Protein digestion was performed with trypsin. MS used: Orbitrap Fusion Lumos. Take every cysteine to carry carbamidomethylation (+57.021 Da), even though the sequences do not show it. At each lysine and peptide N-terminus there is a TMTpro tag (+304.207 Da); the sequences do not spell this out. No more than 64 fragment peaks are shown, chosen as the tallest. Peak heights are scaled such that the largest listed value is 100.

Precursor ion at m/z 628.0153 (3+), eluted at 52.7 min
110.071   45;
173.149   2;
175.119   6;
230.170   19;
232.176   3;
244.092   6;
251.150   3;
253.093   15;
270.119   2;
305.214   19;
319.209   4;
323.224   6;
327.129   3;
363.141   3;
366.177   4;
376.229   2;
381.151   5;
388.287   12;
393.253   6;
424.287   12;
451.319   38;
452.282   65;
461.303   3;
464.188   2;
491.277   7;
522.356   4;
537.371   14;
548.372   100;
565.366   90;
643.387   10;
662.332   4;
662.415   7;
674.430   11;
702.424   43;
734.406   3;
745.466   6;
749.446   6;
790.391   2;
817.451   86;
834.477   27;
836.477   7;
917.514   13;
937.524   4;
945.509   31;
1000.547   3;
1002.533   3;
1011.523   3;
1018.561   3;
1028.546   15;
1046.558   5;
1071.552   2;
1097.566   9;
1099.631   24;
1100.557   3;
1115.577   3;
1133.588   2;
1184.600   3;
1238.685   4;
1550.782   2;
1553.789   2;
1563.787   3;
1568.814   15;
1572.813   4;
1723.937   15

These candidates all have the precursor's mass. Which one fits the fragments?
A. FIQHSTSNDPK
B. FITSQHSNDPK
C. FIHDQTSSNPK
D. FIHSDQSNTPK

C, sequence FIHDQTSSNPK. Per candidate, the matched b and y ions number 6 for A, 5 for B, 13 for C and 5 for D.

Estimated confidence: 0.99
Identified fragments: 110.07: H immonium; 244.09: DQ internal; 251.15: IH internal; 253.09: HD internal; 305.21: cleaved tag; 366.18: IHD internal; 381.15: HDQ internal; 424.29: a1; 451.32: y1; 452.28: b1; 537.37: a2; 548.37: y2; 565.37: b2; 662.42: y3; 674.43: a3; 702.42: b3; 749.45: y4; 817.45: b4; 836.48: y5; 917.51: a5; 937.52: y6; 945.51: b5; 1018.56: a6; 1028.55: b6-H2O; 1046.56: b6; 1115.58: b7-H2O; 1133.59: b7